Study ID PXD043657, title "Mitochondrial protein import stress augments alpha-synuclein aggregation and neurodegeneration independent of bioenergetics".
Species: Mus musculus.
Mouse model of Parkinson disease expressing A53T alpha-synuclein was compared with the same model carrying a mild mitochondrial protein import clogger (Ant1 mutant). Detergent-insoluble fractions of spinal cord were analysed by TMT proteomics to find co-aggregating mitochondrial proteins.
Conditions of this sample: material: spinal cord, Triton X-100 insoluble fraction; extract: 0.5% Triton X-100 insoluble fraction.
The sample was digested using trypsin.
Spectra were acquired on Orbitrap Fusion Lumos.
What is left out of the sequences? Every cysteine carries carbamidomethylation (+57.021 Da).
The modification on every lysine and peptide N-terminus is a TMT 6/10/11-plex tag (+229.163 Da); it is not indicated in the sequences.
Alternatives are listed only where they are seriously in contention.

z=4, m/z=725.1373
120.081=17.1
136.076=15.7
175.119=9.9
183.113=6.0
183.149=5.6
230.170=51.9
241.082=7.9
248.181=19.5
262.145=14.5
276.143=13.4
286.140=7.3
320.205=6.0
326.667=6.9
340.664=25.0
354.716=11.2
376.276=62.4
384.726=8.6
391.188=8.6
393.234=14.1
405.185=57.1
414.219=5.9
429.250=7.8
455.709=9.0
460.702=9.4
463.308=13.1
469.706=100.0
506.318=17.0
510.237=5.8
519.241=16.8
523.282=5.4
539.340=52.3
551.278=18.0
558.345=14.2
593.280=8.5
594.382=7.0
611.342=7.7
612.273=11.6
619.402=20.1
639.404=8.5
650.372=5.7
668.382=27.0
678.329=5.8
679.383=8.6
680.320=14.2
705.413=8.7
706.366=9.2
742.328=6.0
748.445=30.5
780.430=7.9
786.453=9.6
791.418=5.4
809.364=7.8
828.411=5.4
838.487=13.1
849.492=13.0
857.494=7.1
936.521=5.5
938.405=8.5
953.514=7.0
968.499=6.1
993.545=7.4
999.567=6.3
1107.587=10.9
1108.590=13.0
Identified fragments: 376.276: y1; 230.170: whole tag; 136.076: immonium Y; 463.308: y2; 786.453: b6; 679.383: y4; 639.404: b5-H2O; 780.430: y5; 857.494: b7; 999.567: b9
Putative IDs:
#1 IAAATEAAAQENASEYLAITSESK: good
Chemical formula: C119[13C]8H207N29[15N]2O45
Theoretical neutral mass: 2896.5071 Da
Precursor error: +4.5 ppm
Bond coverage: 7 of 23
Residues whose order the peaks leave open: I1-E6, Q10-I19, S21-E22